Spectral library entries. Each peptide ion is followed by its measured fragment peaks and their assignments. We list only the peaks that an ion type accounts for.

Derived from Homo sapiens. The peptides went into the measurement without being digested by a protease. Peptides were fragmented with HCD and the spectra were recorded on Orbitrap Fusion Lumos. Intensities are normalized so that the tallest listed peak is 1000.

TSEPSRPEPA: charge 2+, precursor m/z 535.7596
mz:969.463 int:50 "y9+"
mz:884.411 int:127 "b8+"
mz:882.432 int:217 "y8+"
mz:864.421 int:56 "y8-H2O+"
mz:856.420 int:35 "a8+"
mz:753.390 int:1000 "y7+"
mz:735.381 int:26 "y7-H2O+"
mz:658.315 int:30 "b6+"
mz:656.337 int:55 "y6+"
mz:569.305 int:18 "y5+"
mz:567.289 int:58 "internal PSRPE"
mz:526.756 int:17 "precursor-H2O++"
mz:377.198 int:146 "y7++"
mz:341.194 int:28 "internal PSR"
mz:300.119 int:168 "b3-H2O+"
mz:217.082 int:20 "internal SE"
mz:199.071 int:44 "internal SE-H2O"
mz:189.087 int:129 "b2+"
mz:187.108 int:222 "y2+"
mz:171.076 int:196 "b2-H2O+"
mz:161.092 int:114 "a2+"
How sure: confident, 99%

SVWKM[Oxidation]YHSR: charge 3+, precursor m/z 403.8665
mz:837.403 int:47 "y6+"
mz:773.407 int:98 "y6-CH4SO+"
mz:709.308 int:284 "y5+"
mz:645.310 int:531 "y5-CH4SO+"
mz:562.273 int:255 "y4+"
mz:512.245 int:129 "y7++"
mz:504.234 int:65 "y7-NH3++ iso1"
mz:503.732 int:65 "y7-NH3++"
mz:480.246 int:129 "y7-CH4SO++"
mz:419.205 int:179 "y6++"
mz:399.209 int:106 "y3+"
mz:387.206 int:142 "y6-CH4SO++"
mz:355.158 int:48 "y5++"
mz:341.832 int:48 "y7+++"
mz:262.151 int:135 "y2+"
mz:187.108 int:104 "b2+"
mz:175.119 int:278 "y1+"
mz:159.113 int:1000 "a2+"
mz:159.092 int:321 "immonium W"
mz:136.076 int:122 "immonium Y"
mz:112.087 int:54 "immonium R-NH3"
mz:110.071 int:146 "immonium H"
How sure: confident, 99%

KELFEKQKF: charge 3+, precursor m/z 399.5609
mz:826.446 int:102 "y6+"
mz:679.379 int:110 "y5+"
mz:661.367 int:77 "y5-H2O+"
mz:630.311 int:32 "b5-NH3+"
mz:550.336 int:108 "y4+"
mz:533.271 int:59 "internal FEKQ"
mz:514.299 int:37 "internal EKQK"
mz:501.272 int:36 "b4-NH3+"
mz:470.270 int:41 "y7++"
mz:461.264 int:54 "y7-H2O++"
mz:422.241 int:50 "y3+"
mz:413.726 int:73 "y6++"
mz:405.212 int:157 "y3-NH3+"
mz:404.229 int:75 "y3-H2O+"
mz:393.882 int:84 "precursor-NH3+++"
mz:390.202 int:43 "internal ELF"
mz:386.203 int:33 "internal EKQ"
mz:385.254 int:32 "internal KQK"
mz:372.191 int:47 "internal ELF-H2O"
mz:371.230 int:65 "b3+"
mz:354.202 int:149 "b3-NH3+"
mz:294.182 int:89 "y2+"
mz:277.119 int:48 "internal FE"
mz:261.160 int:41 "internal LF"
mz:258.145 int:83 "b2+"
mz:257.160 int:63 "internal KQ"
mz:243.134 int:64 "internal EL"
mz:241.118 int:151 "b2-NH3+"
mz:240.134 int:346 "b2-H2O+"
mz:233.165 int:56 "internal LF-CO"
mz:215.139 int:211 "internal EL-CO"
mz:166.086 int:218 "y1+"
mz:120.081 int:1000 "immonium F"
How sure: confident, 99%